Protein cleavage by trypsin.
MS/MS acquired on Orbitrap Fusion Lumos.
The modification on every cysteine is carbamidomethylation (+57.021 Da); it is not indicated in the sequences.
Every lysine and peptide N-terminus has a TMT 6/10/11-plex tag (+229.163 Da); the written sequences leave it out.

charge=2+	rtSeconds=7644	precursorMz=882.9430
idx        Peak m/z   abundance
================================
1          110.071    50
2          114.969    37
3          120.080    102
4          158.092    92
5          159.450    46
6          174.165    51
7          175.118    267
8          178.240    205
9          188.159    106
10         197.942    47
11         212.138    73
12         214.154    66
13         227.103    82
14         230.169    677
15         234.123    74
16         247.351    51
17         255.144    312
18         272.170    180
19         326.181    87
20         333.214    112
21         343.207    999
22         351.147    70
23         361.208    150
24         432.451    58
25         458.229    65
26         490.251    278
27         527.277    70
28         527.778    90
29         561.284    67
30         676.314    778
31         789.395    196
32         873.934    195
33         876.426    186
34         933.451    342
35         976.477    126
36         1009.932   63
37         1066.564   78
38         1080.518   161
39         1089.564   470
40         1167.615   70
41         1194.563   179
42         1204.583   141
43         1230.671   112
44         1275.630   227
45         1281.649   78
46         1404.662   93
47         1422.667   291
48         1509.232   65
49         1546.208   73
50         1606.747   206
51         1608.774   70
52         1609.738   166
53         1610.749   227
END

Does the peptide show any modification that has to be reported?
No modifications to list.

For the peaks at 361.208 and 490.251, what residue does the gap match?
Spacing 129.043 -> glutamate (E), residue mass 129.043.

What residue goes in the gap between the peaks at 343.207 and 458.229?
The gap amounts to 115.022; the matching residue is aspartate (D) at residue mass 115.027.

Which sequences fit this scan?
MEADLSGFNIDAPR (confidence 99%)

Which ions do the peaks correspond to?
  120.08 immonium F
  158.09 y1-17
  175.12 y1
  230.17 cleaved tag
  255.14 y2-17
  272.17 y2
  326.18 y3-17
  333.21 a1
  343.21 y3
  361.21 b1
  458.23 y4
  490.25 b2
  561.28 b3
  676.31 b4
  789.40 b5
  873.93 prec-18(2+)
  876.43 b6
  933.45 b7
  976.48 y9
  1080.52 b8
  1089.56 y10
  1194.56 b9
  1204.58 y11
  1275.63 y12
  1404.66 y13
  1422.67 b11

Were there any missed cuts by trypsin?
No site was missed.

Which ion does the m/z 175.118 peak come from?
m/z 175.118 = y1; the last residue (R), charge 1+.

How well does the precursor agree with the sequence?
Theory gives m/z 882.9430; the error is then 0.0 ppm.

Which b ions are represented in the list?
b1, b2, b3, b4, b5, b6, b7, b8, b9 and b11.